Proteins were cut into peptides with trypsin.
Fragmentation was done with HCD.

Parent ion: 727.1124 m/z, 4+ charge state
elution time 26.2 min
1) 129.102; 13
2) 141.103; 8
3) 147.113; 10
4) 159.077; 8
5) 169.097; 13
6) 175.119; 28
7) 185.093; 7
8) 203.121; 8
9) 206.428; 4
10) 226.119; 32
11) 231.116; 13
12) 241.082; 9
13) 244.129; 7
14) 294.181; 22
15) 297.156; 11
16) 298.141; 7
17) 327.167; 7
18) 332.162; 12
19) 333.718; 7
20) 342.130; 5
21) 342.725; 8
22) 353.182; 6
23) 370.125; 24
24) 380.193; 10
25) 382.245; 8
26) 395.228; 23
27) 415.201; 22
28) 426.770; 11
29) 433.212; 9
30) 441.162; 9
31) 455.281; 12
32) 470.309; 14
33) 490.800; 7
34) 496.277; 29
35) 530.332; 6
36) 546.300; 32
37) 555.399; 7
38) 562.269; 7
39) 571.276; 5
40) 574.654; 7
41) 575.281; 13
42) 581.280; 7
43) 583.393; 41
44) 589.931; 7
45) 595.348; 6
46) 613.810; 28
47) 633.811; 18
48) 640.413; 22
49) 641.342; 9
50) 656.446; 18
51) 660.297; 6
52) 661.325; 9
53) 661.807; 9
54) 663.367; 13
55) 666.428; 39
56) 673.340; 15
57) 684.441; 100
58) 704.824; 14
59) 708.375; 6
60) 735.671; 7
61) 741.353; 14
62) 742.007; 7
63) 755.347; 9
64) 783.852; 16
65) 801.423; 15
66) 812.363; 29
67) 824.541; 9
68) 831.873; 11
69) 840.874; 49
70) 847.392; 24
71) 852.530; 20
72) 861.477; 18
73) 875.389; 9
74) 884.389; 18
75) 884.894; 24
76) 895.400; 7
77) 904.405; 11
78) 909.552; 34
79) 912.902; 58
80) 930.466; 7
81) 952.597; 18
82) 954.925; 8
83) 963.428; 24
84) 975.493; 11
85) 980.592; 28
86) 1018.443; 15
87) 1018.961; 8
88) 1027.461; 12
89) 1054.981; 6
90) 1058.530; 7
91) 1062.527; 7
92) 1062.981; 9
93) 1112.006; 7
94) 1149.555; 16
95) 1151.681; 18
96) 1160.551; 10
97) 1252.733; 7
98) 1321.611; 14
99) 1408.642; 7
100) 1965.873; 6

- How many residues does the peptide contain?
  Its length is 30 residues.

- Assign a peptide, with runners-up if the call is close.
  RVTLLTPAGATGSGGGTSGDSSKGEDKQDR (99%)

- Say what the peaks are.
  b6 684.441
y19^2+ 912.902
y17^2+ 840.874
b5 583.393
b6-18 666.428
b9 909.552
int(PAG) 226.119
y4 546.300
y16^2+ 812.363
b10 980.592
y1 175.119
y7 847.392
y20^2+ 963.428
y18^2+ isotope 884.894
y7-18^2+ 415.201
b8 852.530
y18^2+ 884.389
a10 952.597
a6 656.446
y10 1149.555
y15^2+ 783.852
y22-18^2+ 1018.443
y13^2+ 704.824
y12 1321.611
b4 470.309
y10^2+ 575.281
int(PA) 169.097
b9^2+ 455.281
y22^2+ 1027.461
y8 975.493
y19-17^2+ 904.405
int(PAGA) 297.156
y17-18^2+ 831.873
b8^2+ 426.770
a8 824.541
y5 661.325
y18-18^2+ 875.389
y23^2+ 1062.981
y14^2+ 755.347
y22-17^2+ 1018.961
int(PA-28) 141.103
int(TG) 159.077
y20-17^2+ 954.925
b6^2+ 342.725
b7-18^2+ 382.245
y13 1408.642
int(DK) 244.129
y18^3+ 589.931
y9 1062.527
b6-18^2+ 333.718
b24^2+ 1058.530
b10^2+ 490.800
int(TPAG) 327.167
a5 555.399

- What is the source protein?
  Regulator of nonsense transcripts 3B (UPF3B, Q9BZI7), residues 13 to 42.

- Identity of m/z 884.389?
  The ion at m/z 884.389 is y18^2+, corresponding to the last 18 residues (SGGGTSGDSSKGEDKQDR), charge 2+.

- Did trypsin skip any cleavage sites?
  3: after R1, K23 and K27.